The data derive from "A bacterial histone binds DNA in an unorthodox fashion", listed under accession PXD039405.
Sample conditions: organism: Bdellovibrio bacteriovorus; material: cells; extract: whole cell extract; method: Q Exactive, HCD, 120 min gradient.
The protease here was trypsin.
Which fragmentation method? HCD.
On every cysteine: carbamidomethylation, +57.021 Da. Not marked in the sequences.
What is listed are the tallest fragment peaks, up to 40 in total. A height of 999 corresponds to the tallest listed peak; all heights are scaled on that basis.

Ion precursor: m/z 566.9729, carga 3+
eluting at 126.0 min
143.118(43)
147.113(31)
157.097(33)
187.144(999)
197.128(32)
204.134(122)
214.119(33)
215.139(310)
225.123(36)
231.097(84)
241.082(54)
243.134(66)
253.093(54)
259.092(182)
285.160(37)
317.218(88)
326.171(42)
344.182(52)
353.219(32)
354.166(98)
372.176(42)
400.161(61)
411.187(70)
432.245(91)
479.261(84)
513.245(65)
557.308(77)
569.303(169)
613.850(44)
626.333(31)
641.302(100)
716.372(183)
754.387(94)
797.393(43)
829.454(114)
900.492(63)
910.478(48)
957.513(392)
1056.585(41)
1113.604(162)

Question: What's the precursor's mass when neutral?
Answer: 1697.897 Da, calculated as (m/z − 1.00728) × 3.

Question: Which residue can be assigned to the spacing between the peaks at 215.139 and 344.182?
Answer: The gap is 129.043, which matches glutamate (E), residue mass 129.043.

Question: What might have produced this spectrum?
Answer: TLEELGVGALFHDIGK
P(correct): 99%
Competing matches: none found

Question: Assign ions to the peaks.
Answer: y1 (147.113), y2 (204.134), y3 (317.218), y4 (432.245), y5 (569.303), y6 (716.372), y7 (829.454), y8 (900.492), y9 (957.513), y9++ (479.261), y10 (1056.585), y11 (1113.604), y11++ (557.308), y12++ (613.850), b2 (215.139), b3 (344.182), b2-H2O (197.128), b3-H2O (326.171), a2 (187.144), internal GV (157.097), internal GVG (214.119), internal LE-H2O (225.123), internal EE-CO (231.097), internal EE-H2O (241.082), internal LE (243.134), internal HD (253.093), internal EE (259.092), internal LEE-H2O (354.166), internal LEE (372.176), internal FHD (400.161), internal LFHD (513.245)

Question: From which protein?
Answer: HD family phosphohydrolase (AZI87_14175, A0A161PAW6, Bdellovibrio bacteriovorus), residues 170 to 185; the same sequence is also encoded elsewhere (other genes: 3).

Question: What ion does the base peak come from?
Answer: The peak at m/z 187.144 is assigned to a2, which represents the first 2 residues (TL), charge 1+, minus CO.